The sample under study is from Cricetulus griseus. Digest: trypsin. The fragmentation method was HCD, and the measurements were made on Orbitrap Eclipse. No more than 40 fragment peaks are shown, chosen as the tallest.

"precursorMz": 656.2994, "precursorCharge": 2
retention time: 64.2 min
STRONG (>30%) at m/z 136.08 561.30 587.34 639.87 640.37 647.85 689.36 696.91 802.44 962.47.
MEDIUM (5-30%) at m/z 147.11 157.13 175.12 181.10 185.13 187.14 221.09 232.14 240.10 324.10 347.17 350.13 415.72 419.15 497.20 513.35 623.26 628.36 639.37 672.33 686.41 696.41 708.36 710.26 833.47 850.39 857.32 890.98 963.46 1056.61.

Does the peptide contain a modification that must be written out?
Yes: carbamidomethylation on C4.

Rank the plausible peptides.
1. ADYC(+57.02)IQTLDGR	0.99

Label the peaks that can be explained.
136.08 (imm. Y) | 689.36 (y_6) | 802.44 (y_7) | 962.47 (y_8) | 561.30 (y_5) | 232.14 (y_2) | 347.17 (y_3) | 350.13 (b_3) | 175.12 (y_1) | 672.33 (y_6-17)

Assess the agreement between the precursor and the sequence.
The calculated m/z is 656.3035, so the error is -6.3 ppm.

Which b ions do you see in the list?
b3.

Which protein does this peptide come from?
Putative HIV Tat-specific factor 1 like protein (H671_xg20250, A0A061HUR0), residues 330 to 340 (other genes whose proteins hold it: 3).

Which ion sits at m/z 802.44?
The peak at m/z 802.44 is y_7: the last 7 residues (IQTLDGR), charge 1+.